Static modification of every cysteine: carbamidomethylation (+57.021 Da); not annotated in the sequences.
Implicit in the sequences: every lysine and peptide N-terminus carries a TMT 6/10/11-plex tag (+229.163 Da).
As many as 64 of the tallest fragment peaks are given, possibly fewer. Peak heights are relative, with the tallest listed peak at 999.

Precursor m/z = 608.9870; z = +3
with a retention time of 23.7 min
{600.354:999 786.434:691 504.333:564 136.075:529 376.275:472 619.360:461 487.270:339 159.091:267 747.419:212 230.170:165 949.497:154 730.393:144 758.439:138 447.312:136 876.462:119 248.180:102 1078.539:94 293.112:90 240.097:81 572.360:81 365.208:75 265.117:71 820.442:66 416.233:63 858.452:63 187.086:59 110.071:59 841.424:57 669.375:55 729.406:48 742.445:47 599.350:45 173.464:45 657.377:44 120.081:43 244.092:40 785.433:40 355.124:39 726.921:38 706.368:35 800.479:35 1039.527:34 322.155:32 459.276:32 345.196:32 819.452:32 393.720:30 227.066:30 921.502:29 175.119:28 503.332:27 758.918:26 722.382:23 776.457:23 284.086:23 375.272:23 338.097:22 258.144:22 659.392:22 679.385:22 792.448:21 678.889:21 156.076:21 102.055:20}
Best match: DAALWYEQDGAK
Estimated probability: 99%
Modifications: only the fixed ones; Elemental formula: C77[13C]8H127N17[15N]2O25; Precursor mass error: -3.7 ppm; Bond coverage: 11 of 11
Fragment annotation: 376.275 = y1, 447.312 = y2, 504.333 = y3, 619.360 = y4, 747.419 = y5, 876.462 = y6, 1039.527 = y7, 345.196 = b1, 416.233 = b2, 487.270 = b3, 600.354 = b4, 786.434 = b5, 949.497 = b6, 1078.539 = b7, 729.406 = y5-H2O, 730.393 = y5-NH3, 365.208 = y5-H2O²⁺, 858.452 = y6-H2O, 459.276 = a3, 572.360 = a4, 758.439 = a5, 921.502 = a6, 244.092 = int QD, 265.117 = int YE-CO, 293.112 = int YE, 102.055 = immonium E, 136.075 = immonium Y, 159.091 = immonium W, 230.170 = intact tag

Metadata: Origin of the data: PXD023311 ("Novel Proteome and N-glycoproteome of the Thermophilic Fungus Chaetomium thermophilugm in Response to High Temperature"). The sample derives from Thermochaetoides thermophila. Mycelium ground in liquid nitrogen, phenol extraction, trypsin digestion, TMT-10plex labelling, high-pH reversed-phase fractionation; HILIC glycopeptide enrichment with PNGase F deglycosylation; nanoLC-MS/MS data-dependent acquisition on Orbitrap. Sample details: strain: CGMCC 3.17990; material: mycelium; medium: CCM medium; time: 3 days growth; temperature: 30, 50 and 55 °C mixed in one TMT set; fraction: 8. Cleavage enzyme: trypsin. MS2 spectra: HCD, acquired on Q Exactive Plus.